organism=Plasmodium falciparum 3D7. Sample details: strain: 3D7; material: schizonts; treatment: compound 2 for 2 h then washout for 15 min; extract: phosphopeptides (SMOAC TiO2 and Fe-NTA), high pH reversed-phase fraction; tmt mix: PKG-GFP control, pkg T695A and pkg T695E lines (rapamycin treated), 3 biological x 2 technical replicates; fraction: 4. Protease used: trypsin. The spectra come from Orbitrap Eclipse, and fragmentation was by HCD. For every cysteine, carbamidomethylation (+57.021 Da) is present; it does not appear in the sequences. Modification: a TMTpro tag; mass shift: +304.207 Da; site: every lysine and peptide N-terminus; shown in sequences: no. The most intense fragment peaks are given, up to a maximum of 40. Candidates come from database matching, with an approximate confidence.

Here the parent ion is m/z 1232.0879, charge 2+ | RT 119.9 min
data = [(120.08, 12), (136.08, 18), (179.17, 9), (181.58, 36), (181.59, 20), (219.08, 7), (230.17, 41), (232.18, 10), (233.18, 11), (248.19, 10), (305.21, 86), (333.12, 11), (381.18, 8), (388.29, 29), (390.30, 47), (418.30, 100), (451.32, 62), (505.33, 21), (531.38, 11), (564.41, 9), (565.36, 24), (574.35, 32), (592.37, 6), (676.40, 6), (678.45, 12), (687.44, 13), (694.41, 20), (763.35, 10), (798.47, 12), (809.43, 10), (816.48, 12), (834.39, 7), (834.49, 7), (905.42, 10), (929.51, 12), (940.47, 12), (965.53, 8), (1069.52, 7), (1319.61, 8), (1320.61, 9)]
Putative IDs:
#1 ISSIEMVS(ph)YEMDENK (75%)
#2 ISS(ph)IEMVSYEMDENK (20%)
These differ only in where the modification sits.
Matched peaks under the best match: immonium Y (136.08); cleaved tag (305.21); a1 (390.30); b1 (418.30); y1 (451.32); b2 (505.33); y2 (565.36); b3-H2O (574.35); b3 (592.37); y3-H2O (676.40); b4-H2O (687.44); y3 (694.41); y4 (809.43); b5-H2O (816.48); b5 (834.49); y5 (940.47); b6 (965.53); y6 (1069.52)